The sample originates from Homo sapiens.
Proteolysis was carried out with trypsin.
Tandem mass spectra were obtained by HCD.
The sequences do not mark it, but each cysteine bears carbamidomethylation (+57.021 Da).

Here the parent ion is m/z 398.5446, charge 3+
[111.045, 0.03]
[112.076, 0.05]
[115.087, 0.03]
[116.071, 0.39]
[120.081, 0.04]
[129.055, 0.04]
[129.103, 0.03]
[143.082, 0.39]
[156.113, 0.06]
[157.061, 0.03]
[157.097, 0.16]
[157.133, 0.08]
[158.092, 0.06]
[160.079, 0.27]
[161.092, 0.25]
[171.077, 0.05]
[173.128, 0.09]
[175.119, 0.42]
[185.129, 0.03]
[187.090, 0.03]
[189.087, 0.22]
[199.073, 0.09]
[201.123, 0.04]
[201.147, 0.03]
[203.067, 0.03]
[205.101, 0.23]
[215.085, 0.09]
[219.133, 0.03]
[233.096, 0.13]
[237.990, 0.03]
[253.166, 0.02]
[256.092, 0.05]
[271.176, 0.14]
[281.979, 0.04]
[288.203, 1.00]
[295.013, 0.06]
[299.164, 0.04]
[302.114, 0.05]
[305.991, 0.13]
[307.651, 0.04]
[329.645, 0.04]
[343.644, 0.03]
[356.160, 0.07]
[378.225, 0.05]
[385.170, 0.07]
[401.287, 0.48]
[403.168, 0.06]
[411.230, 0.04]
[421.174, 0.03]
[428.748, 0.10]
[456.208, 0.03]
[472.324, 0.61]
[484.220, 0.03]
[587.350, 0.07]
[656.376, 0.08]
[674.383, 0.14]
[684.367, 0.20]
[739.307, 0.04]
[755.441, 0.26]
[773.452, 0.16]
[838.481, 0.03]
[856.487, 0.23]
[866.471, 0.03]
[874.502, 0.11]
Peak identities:
  157.13 internal-AI-CO
  158.09 y1-NH3
  161.09 a2
  171.08 b2-H2O
  173.13 internal-TV-CO
  175.12 y1
  185.13 internal-AI
  189.09 b2
  201.12 internal-TV
  201.15 y3²⁺
  203.07 internal-SD
  205.10 internal-TM-CO
  215.09 internal-TM-H2O
  233.10 internal-TM
  271.18 y2-NH3
  288.20 y2
  302.11 b3-H2O
  378.23 y7-H2O²⁺
  401.29 y3
  403.17 b4-H2O
  421.17 b4
  428.75 y8-H2O²⁺
  472.32 y4
  587.35 y5
  656.38 y6-H2O
  674.38 y6
  755.44 y7-H2O
  773.45 y7
  856.49 y8-H2O
  874.50 y8
Peptide candidates: {"STMTVSDAILR": "almost certain, 99%"}
PTMs: none
Calculated monoisotopic mass: 1192.6122 Da
Matched intensity: 67%
Bond coverage: 9 of 10
Source protein: Sorting nexin-11 (SNX11, Q9Y5W9)
Position in protein: 143-153